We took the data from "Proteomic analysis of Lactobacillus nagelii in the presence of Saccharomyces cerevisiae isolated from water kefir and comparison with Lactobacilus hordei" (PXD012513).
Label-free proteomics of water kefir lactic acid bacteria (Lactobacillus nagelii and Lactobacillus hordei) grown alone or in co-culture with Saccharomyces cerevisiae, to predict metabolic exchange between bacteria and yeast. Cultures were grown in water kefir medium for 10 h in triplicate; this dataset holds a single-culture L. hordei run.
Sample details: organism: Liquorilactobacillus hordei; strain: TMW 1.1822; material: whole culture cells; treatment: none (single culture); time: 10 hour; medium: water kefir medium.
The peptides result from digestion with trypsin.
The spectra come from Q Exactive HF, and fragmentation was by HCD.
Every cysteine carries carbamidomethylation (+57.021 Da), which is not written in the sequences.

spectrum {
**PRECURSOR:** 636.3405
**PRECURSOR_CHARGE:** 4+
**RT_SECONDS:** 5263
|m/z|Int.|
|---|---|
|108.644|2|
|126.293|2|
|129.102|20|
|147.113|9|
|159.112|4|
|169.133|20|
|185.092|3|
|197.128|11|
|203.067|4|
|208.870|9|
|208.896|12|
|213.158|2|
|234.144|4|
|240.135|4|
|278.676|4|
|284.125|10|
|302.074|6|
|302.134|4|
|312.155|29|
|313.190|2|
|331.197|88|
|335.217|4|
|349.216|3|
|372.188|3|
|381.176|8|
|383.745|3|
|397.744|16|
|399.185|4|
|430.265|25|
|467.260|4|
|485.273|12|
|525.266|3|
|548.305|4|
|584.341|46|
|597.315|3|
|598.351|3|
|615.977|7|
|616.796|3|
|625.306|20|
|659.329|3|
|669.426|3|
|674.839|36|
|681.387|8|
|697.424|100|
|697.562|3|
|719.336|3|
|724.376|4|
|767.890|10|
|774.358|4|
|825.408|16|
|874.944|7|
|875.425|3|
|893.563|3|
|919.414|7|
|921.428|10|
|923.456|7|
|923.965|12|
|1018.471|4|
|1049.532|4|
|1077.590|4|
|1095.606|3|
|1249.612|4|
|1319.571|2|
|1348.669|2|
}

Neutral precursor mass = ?
2541.333 Da, found by subtracting 1.00728 from the m/z and multiplying the difference by 4.

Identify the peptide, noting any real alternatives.
AGDKLVLPVDSVVAEKFDNDVPSK - 0.99

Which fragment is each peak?
y1+	147.11
y2+	234.14
y3+	331.20
y4+	430.27
y6+	659.33
y7+	774.36
y8+	921.43
y9+	1049.53
y9++	525.27
y11+	1249.61
y11++	625.31
y12+	1348.67
y12++	674.84
y13++	724.38
y14++	767.89
y15++	825.41
y16++	874.94
y17++	923.46
y17+++	615.98
b4+	372.19
b5+	485.27
b6+	584.34
b7+	697.42
b7++	349.22
b8++	397.74
b11+	1095.61
b11++	548.31
y1-H2O+	129.10
y3-H2O+	313.19
y11-NH3++	616.80
b5-H2O+	467.26
b11-H2O+	1077.59
a7+	669.43
int. PV-CO	169.13
int. PS	185.09
int. PV	197.13
int. DS	203.07
int. LV	213.16
int. VDS-H2O	284.13
int. VDS	302.13
int. PVD	312.16
int. PVDS	399.19
y17++ isotope	923.97